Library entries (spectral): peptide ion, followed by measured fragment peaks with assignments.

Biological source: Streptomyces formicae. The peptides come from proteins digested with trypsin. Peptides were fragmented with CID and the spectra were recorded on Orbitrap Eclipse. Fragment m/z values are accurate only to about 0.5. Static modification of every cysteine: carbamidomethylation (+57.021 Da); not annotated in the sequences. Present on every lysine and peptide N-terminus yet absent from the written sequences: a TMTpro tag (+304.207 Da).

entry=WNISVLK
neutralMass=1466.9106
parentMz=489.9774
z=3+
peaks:
[187.1:15]
[282.6:60]
[283.2:39]
[305.1:11]
[332.2:48]
[332.8:29]
[343.3:14]
[359.7:58]
[360.3:42]
[375.7:69] (y4++)
[376.3:60]
[376.8:13]
[377.3:30]
[388.3:20]
[389.2:15]
[392.7:15]
[394.2:84] (b4-H2O++)
[394.8:85]
[403.2:88] (b4++)
[403.7:63]
[404.3:26]
[419.2:30]
[433.3:35] (y1-H2O+)
[436.3:30]
[443.8:710] (b5-H2O++)
[444.4:1000]
[446.3:22]
[451.3:744] (y1+)
[452.2:232] (y1+ isotope)
[452.8:323]
[453.3:360] (b5++)
[453.8:51]
[462.2:48]
[472.1:37]
[472.5:23]
[473.2:28]
[479.2:21]
[481.2:58]
[509.3:232] (b6++)
[509.8:521]
[563.4:17]
[564.4:700] (y2+)
[565.4:334] (y2+ isotope)
[566.4:41]
[598.3:13]
[605.3:33] (b2+)
[606.3:21]
[663.4:41] (y3+)
[664.4:24]
[685.3:22]
[718.4:55] (b3+)
[718.7:13]
[719.4:46]
[750.5:40] (y4+)
[751.6:17] (y4+ isotope)
[787.4:62] (b4-H2O+)
[788.4:41]
[805.4:46] (b4+)
[805.8:11]
[806.5:41]
[871.4:15]
[904.4:64] (b5+)
[905.5:77]
[906.5:23]
Certainty: secure, 99%

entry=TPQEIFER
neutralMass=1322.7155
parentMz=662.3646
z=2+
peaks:
[230.1:55]
[277.0:30]
[305.2:52]
[362.2:100]
[378.2:63] (a1+)
[380.8:63]
[406.2:590] (b1+)
[416.2:29]
[434.2:146] (y3-NH3+)
[437.2:29]
[451.2:97] (y3+)
[547.3:42] (y4-NH3+)
[564.3:368] (y4+)
[565.3:41] (y4+ isotope)
[606.0:57]
[618.5:43]
[619.0:35]
[627.3:281]
[631.4:76] (b3+)
[633.3:32]
[635.8:48]
[636.2:86]
[640.3:370]
[640.9:58]
[641.4:82]
[644.5:31]
[651.0:46]
[651.4:32]
[652.8:36]
[653.5:711] (p-H2O++)
[693.4:30] (y5+)
[760.4:428] (b4+)
[761.3:40] (b4+ isotope)
[873.5:334] (b5+)
[913.4:34]
[913.8:40]
[915.0:76]
[915.6:46]
[916.1:37]
[918.5:1000] (y7+)
[919.4:141] (y7+ isotope)
[1019.5:64]
[1020.5:137] (b6+)
[1092.6:40]
[1094.5:192]
[1095.7:30]
[1148.6:41]
[1149.6:435] (b7+)
[1150.6:90] (b7+ isotope)
[1151.5:33]
[1163.6:433]
[1164.2:46]
[1164.6:344]
[1165.6:489]
[1166.6:609]
[1167.6:653]
[1168.6:911]
[1169.6:581]
[1170.6:81]
[1193.7:35]
[1194.6:39]
[1195.6:32]
[1196.6:42]
[1197.6:29]
Certainty: secure, 99%